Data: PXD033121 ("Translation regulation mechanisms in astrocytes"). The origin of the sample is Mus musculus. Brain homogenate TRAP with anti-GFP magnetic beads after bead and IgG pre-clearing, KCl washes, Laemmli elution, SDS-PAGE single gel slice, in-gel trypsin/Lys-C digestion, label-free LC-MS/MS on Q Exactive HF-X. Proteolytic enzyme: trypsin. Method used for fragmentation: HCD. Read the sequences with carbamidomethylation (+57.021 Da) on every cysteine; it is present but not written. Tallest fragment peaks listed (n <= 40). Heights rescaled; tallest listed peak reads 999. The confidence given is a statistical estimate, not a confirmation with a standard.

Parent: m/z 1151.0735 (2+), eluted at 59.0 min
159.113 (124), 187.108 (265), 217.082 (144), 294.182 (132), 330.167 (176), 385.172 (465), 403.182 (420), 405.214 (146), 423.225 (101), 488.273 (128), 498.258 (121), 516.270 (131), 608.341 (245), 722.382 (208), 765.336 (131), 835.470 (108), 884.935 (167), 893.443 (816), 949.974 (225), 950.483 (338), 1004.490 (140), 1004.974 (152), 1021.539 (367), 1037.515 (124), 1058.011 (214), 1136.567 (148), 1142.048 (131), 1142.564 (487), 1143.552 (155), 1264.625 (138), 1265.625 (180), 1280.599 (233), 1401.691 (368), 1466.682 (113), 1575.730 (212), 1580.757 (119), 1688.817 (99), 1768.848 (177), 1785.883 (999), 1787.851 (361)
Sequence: unknown
Observed mass: 2300.132 Da